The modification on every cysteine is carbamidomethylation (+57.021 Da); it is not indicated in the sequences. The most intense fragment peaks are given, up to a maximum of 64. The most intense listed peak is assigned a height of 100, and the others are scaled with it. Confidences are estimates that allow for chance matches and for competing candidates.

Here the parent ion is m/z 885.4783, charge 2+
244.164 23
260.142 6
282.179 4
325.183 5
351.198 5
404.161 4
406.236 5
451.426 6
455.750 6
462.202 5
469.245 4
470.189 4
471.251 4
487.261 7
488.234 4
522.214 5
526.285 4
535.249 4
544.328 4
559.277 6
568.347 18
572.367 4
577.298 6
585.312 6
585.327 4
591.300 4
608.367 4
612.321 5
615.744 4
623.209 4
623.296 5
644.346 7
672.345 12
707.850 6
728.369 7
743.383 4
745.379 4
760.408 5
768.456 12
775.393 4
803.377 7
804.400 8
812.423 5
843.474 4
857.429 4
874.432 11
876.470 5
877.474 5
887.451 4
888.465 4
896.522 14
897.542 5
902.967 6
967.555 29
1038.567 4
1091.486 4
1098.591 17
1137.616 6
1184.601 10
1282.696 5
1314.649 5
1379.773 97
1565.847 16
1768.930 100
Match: FGWPALMAGASLPNIPK (0.99)
PTMs: none | Molecular formula: C84H128N20O20S | Monoisotopic mass: 1768.9334 Da | Precursor mass error: +4.9 ppm | Intensity explained: 48% | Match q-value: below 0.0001 | Source protein: DUF6298 domain-containing protein (Fjoh_4090, A5FCG5) | Residues: 948-964 | Taxon: Flavobacterium johnsoniae | Order not fixed by the main ion series: F1-G2, G9-A10, S11-L12, P13-I15, P16-K17
Labelled peaks: 244.164 y2 | 282.179 internal-PAL | 488.234 b4 | 559.277 b5 | 568.347 y5 | 672.345 b6 | 768.456 y7 | 775.393 a7 | 803.377 b7 | 874.432 b8 | 876.470 precursor-H2O²⁺ | 896.522 y9 | 967.555 y10 | 1098.591 y11 | 1184.601 b12-H2O | 1282.696 y13 | 1379.773 y14 | 1565.847 y15

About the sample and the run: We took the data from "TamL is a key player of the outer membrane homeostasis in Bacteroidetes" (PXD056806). The specimen is from Flavobacterium johnsoniae. Sample details: medium: CYE medium. Digestion was done with trypsin. Which instrument? timsTOF Pro.